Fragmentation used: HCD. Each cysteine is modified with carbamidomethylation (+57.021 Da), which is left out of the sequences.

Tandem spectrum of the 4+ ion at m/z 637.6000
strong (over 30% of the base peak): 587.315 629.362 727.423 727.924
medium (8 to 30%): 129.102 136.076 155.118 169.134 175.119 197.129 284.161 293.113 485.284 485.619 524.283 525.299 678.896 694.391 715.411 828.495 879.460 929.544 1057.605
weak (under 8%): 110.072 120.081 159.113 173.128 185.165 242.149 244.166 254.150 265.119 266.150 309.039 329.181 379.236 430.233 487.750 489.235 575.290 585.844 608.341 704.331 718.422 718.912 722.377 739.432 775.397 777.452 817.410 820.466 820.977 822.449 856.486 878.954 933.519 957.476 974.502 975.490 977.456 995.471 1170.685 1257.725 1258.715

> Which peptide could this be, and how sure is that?
SESKYEIASVPVSLQTLKPVTDR - 0.99

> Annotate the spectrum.
136.076 = imm(Y), 169.134 = VP-CO internal, 175.119 = y1, 197.129 = VP internal, 242.149 = LQ internal, 265.119 = YE-CO internal, 266.150 = SVP-H2O internal, 284.161 = SVP internal, 293.113 = YE internal, 329.181 = SLQ internal, 430.233 = SLQT internal, 485.284 = y13+++, 485.619 = y13+++ 13C, 489.235 = b9-H2O++, 585.844 = y10++, 587.315 = y5, 629.362 = y11++, 678.896 = y12++, 715.411 = y6, 718.422 = y13-H2O++, 718.912 = y13-NH3++, 727.423 = y13++, 727.924 = y13++ 13C, 820.466 = y15++, 828.495 = y7, 929.544 = y8, 977.456 = b9-H2O, 995.471 = b9, 1057.605 = y9, 1170.685 = y10, 1257.725 = y11

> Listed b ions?
b9.

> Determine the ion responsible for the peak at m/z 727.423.
Peak at m/z 727.423, assigned y13++: the last 13 residues (PVSLQTLKPVTDR), charge 2+.